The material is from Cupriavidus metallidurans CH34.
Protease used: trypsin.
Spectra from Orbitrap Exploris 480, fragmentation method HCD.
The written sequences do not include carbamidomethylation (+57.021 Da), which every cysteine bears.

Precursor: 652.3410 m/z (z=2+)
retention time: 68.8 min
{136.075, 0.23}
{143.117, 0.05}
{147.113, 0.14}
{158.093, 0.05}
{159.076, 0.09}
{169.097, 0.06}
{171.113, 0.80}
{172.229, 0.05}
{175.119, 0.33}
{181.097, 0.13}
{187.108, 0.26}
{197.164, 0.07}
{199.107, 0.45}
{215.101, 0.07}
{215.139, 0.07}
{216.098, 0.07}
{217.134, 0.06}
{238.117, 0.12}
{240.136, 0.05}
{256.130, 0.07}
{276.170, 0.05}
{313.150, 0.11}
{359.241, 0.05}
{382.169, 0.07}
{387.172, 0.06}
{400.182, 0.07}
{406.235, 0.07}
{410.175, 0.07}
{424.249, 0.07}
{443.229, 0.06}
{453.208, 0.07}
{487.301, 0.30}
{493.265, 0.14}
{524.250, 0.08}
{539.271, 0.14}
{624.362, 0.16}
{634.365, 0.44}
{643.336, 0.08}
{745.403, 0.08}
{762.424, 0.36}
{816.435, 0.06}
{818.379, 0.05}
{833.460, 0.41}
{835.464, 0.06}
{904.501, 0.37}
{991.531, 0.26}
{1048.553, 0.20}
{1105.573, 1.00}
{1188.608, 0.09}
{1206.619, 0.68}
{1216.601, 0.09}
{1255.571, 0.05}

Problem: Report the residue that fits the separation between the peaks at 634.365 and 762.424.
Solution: The residue matching the gap of 128.059 is glutamine (Q), residue mass 128.059.

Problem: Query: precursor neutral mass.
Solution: It comes to 1302.667 Da, via (m/z − 1.00728) × 2.

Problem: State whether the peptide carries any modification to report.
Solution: No, nothing to report.

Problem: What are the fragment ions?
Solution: {"175.119": "y1", "359.241": "y3", "487.301": "y5", "634.365": "y6", "762.424": "y7", "833.460": "y8", "904.501": "y9", "991.531": "y10", "1048.553": "y11", "1105.573": "y12", "1206.619": "y13", "199.107": "b2", "256.130": "b3", "313.150": "b4", "400.182": "b5", "158.093": "y1-NH3", "745.403": "y7-NH3", "816.435": "y8-NH3", "1188.608": "y13-H2O", "181.097": "b2-H2O", "238.117": "b3-H2O", "382.169": "b5-H2O", "453.208": "b6-H2O", "524.250": "b7-H2O", "171.113": "a2", "643.336": "prec-H2O++", "159.076": "int. TG", "216.098": "int. TGG"}

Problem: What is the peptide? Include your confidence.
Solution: {"PTGGSAAQFGAAIR": 0.99}

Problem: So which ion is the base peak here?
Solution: What appears at m/z 1105.573 is y12, namely the last 12 residues (GGSAAQFGAAIR), charge 1+.